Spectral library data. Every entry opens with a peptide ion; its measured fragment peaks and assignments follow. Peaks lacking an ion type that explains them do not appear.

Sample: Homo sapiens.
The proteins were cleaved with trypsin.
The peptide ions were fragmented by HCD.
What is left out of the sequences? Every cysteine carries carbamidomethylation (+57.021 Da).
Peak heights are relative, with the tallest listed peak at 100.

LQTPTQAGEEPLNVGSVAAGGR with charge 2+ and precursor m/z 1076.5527
242.149=40 b2
289.162=29 y3
327.165=34 int. QTP
343.197=24 b3
360.199=29 y4
398.204=21 int. PTQA
431.236=35 y5
651.343=15 b6-H2O
674.359=64 y8
773.423=22 y9
887.470=27 y10
905.455=28 y19^2+
946.968=35 y20-H2O^2+
1097.601=100 y12
1226.635=45 y13
1355.681=15 y14
1412.710=75 y15
1483.747=70 y16
1809.889=31 y19
Confidence in the match: firm

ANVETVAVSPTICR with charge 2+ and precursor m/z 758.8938
102.055=8 E immonium
158.092=7 a2
175.119=25 y1
186.087=48 b2
268.130=9 b3-NH3
285.156=22 b3
286.140=16 int. SPT
343.161=10 int. NVE
414.199=12 b4
497.237=9 b5-H2O
515.245=10 b5
597.286=13 b6-NH3
614.313=7 b6
646.336=23 y5
733.365=73 y6
767.387=13 b8-NH3
832.433=47 y7
886.445=6 y8-NH3
903.471=100 y8
1103.586=35 y10
1232.630=23 y11
Confidence in the match: firm